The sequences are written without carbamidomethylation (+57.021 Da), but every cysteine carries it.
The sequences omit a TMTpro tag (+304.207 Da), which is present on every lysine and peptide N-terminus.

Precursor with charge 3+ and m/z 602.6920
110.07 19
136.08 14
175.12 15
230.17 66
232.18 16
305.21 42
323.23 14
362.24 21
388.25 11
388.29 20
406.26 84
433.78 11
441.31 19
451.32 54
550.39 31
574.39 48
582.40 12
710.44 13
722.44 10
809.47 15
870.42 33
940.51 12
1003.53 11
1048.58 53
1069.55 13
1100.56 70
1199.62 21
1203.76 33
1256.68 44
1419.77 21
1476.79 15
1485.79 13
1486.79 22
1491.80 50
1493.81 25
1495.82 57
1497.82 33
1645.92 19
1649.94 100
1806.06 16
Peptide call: KEMSGDVK
ID confidence: high
Molecular formula: C60[13C]21H139N13[15N]6O23S
Monoisotopic mass: 1805.0539 Da
Explained intensity: 21%
Source protein: Annexin A6 (Anxa6, P14824)
Location: 580-587
Measured neutral mass: 1805.054 Da
Fragment assignments: 305.21 is cleaved tag, 433.78 is b2^2+, 451.32 is y1, 550.39 is y2, 722.44 is y4, 809.47 is y5, 940.51 is y6, 1069.55 is y7, 1256.68 is b6, 1806.06 is p

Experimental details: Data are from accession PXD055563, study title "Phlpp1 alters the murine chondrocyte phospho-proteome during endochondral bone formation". The sample originates from Mus musculus. Sample details: material: chondrocytes; extract: total protein (unenriched); fraction: 09. The sample was digested using trypsin. The experiment used Orbitrap Fusion Lumos as its mass spectrometer.